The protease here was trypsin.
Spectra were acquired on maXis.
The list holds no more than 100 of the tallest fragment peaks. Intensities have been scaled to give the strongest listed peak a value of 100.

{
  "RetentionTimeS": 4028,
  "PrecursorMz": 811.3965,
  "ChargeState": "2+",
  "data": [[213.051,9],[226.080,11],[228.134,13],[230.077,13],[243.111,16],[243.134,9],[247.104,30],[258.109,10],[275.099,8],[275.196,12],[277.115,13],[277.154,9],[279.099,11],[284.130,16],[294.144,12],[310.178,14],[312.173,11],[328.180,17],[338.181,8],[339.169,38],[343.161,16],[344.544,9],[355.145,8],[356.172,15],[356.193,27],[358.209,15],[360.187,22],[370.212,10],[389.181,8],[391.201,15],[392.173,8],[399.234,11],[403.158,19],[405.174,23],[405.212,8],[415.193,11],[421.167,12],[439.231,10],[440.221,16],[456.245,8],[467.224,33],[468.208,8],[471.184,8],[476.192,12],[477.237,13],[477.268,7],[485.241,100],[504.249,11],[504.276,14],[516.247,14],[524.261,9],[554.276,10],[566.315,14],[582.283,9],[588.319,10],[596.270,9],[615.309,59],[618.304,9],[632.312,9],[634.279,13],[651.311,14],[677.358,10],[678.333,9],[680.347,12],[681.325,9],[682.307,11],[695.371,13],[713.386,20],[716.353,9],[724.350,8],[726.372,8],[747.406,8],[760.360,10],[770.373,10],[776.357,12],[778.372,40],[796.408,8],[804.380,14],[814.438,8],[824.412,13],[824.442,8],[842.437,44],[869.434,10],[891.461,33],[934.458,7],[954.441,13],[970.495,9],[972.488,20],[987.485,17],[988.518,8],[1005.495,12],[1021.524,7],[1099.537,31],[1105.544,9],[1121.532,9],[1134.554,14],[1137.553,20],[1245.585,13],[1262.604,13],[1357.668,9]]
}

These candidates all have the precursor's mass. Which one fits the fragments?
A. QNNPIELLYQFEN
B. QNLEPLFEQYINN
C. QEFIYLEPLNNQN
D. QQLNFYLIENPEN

Choice B, QNLEPLFEQYINN. In terms of matched b and y ions, the counts are 1 for A, 12 for B, 3 for C and 1 for D.

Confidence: firm
Labelled peaks:
ion	m/z
b2-NH3	226.08
y2-NH3	230.08
b2	243.11
y2	247.10
b3-H2O	338.18
b3-NH3	339.17
y3-NH3	343.16
b3	356.19
y3	360.19
internal FEQ	405.17
internal QYI	405.21
b4-H2O	467.22
b4-NH3	468.21
b4	485.24
b5	582.28
internal PLFEQ	615.31
y5-NH3	634.28
y5	651.31
b6-H2O	677.36
b6-NH3	678.33
b6	695.37
internal PLFEQY	778.37
b7-H2O	824.44
b7	842.44
b8-NH3	954.44
b9	1099.54
y9	1137.55
b10-NH3	1245.59
b10	1262.60
b11-H2O	1357.67